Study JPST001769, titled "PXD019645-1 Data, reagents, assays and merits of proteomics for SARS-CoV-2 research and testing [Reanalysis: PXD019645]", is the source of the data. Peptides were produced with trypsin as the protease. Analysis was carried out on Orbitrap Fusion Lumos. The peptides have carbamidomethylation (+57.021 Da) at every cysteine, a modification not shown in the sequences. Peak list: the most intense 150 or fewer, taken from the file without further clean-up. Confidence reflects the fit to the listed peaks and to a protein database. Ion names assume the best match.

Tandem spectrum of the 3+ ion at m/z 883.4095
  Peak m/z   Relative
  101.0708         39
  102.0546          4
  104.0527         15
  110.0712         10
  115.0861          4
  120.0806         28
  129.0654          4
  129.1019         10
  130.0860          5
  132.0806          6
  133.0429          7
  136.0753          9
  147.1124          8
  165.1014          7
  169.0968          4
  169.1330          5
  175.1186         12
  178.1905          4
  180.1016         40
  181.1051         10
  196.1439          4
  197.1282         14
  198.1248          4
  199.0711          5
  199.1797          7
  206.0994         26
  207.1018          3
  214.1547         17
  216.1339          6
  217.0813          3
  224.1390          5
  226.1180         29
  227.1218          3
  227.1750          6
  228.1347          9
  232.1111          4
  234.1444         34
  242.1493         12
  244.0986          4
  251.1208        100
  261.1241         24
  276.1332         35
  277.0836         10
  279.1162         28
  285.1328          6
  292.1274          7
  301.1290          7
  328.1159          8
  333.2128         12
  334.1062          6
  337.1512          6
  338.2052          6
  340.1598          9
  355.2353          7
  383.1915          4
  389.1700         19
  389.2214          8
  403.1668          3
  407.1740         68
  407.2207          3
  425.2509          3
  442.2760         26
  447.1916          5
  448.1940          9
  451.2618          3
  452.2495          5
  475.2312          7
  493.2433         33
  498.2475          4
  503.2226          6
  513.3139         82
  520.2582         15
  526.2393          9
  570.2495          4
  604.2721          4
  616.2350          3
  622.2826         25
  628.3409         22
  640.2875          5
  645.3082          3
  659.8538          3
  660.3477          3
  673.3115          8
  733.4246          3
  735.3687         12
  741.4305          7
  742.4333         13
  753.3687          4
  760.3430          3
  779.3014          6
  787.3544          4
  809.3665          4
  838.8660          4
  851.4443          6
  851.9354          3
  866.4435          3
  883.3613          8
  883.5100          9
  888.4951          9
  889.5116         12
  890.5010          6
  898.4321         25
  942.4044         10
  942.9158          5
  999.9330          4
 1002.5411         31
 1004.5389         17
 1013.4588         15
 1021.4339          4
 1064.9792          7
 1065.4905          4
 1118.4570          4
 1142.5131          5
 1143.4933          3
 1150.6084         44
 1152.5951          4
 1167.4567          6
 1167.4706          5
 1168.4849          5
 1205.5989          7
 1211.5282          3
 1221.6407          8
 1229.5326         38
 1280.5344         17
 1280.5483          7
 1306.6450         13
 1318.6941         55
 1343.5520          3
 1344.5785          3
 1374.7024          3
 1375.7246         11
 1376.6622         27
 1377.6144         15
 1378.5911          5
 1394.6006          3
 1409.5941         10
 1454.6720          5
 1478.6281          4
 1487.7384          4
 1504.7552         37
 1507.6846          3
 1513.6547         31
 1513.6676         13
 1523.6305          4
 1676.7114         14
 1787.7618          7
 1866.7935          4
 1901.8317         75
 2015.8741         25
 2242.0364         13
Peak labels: 147.1124 (y1 +K); 234.1444 (y2 +S); 333.2128 (y3 +V); 493.2433 (y4 +C); 622.2826 (y5 +E); 735.3687 (y6 +L); 898.4321 (y7 +Y); 1013.4588 (y8 +D); 1229.5326 (y10 +SE); 1513.6676 (y12 +HF); 1676.7114 (y13 +Y); 838.8660 (y13++); 1901.8317 (y15 +PQ); 2015.8741 (y16 +N); 1064.9792 (y17++ +I); 2242.0364 (y18 +L); 279.1162 (b2 +MF); 407.1740 (b3 +Q); 520.2582 (b4 +L); 129.1019 (y1-H2O); 130.0860 (y1-NH3); 216.1339 (y2-H2O); 475.2312 (y4-H2O); 604.2721 (y5-H2O); 1211.5282 (y10-H2O); 1787.7618 (y14-NH3); 999.9330 (y16-NH3++); 251.1208 (a2); 198.1248 (internal PQ-CO); 199.0711 (internal SE-H2O); 199.1797 (internal LI-CO); 214.1547 (internal QL-CO); 217.0813 (internal SE); 226.1180 (internal PQ); 227.1750 (internal LI); 228.1347 (internal IN); 242.1493 (internal QL); 276.1332 (internal FQ); 285.1328 (internal HF); 292.1274 (internal QY); 301.1290 (internal YH); 340.1598 (internal NPQ); 355.2353 (internal QLI); 403.1668 (internal LEC); 448.1940 (internal YHF); 503.2226 (internal NPQY); 526.2393 (internal PQYH); 673.3115 (internal PQYHF); 760.3430 (internal PQYHFS); 101.0708 (imm Q); 102.0546 (imm E); 104.0527 (imm M); 110.0712 (imm H); 120.0806 (imm F); 133.0429 (imm C(cam)); 136.0753 (imm Y); 227.1218 (internal PQ iso1)
Top hit: MFQLINPQYHFSEDYLECVSK [99%]
Mass error: -0.8 ppm
Intensity explained: 50%
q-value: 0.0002
Order not shown by the fragments: M1-F2, P7-Q8, H10-F11, S12-E13